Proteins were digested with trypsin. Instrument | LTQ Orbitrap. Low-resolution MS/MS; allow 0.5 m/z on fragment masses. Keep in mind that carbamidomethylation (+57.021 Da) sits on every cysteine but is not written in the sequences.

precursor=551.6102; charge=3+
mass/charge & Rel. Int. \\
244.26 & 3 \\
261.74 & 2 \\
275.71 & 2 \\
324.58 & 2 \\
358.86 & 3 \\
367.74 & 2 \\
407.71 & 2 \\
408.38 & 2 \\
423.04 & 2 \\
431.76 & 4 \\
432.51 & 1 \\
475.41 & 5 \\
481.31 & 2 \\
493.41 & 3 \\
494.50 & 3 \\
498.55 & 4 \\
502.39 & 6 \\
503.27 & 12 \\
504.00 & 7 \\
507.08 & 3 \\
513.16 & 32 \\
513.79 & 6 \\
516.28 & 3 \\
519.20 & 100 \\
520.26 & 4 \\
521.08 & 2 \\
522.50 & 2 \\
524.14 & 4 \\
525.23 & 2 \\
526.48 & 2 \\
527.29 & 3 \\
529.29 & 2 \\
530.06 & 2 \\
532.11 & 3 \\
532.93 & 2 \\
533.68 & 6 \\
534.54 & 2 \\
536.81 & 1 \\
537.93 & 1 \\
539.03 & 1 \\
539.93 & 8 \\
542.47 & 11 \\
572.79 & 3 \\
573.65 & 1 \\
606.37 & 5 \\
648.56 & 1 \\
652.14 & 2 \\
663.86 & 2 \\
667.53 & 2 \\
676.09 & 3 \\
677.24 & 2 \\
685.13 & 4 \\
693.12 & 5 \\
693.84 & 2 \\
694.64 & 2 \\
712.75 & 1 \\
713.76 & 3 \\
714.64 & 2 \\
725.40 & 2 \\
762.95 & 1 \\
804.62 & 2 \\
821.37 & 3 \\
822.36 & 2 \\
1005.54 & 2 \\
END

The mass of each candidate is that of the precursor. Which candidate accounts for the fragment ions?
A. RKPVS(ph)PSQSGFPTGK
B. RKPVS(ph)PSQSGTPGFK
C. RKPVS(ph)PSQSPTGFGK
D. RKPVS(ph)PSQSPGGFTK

Option C. Matches among the b and y ions: 11 for A, 11 for B, 14 for C and 11 for D.

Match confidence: high, 99%
Peaks accounted for:
606.37,y6
821.37,y8
503.27,y10++
572.79,b10++
725.40,b13++
275.71,b5-H3PO4++
431.76,b8-H3PO4++
475.41,b9-H3PO4++
519.20,p-H3PO4+++